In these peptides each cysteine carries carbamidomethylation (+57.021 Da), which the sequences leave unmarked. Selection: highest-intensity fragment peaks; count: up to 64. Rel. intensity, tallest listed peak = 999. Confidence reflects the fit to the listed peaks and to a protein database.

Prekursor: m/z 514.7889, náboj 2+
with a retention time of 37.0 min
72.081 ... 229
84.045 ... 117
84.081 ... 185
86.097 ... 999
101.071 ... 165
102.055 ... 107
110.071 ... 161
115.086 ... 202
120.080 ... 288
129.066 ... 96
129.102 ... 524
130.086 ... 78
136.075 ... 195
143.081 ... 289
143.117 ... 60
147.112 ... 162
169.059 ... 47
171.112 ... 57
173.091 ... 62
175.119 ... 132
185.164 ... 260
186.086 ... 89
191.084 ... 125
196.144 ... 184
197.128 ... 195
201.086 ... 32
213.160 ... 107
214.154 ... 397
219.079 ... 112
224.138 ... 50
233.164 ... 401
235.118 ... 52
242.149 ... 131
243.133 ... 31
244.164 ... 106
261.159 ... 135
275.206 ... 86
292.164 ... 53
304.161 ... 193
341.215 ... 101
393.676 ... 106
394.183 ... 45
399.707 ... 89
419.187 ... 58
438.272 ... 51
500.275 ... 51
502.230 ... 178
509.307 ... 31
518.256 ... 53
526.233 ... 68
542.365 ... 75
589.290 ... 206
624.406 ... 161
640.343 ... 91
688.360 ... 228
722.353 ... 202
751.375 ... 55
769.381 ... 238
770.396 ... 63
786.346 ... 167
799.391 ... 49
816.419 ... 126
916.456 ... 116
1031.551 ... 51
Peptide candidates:
1) VLQVAVDER [99%]
Formula: C44H77N13O15
Precursor mass error: -2.9 ppm
Residues whose order the peaks leave open: V1-L2
Assignments: imm(V) (72.081) | imm(E-H2O) (84.045) | imm(L/I) (86.097) | imm(Q) (101.071) | imm(E) (102.055) | y1 (175.119) | a2 (185.164) | b2 (213.160) | y2 (304.161) | b3 (341.215) | y7-H2O 2+ (399.707) | y3 (419.187) | y4 (518.256) | y5 (589.290) | y6 (688.360) | y7-NH3 (799.391) | y7 (816.419)

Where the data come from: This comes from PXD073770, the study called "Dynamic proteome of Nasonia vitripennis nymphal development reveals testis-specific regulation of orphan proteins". Organism: Nasonia vitripennis. The digest was prepared with trypsin. Tandem mass spectra were obtained on Q Exactive HF.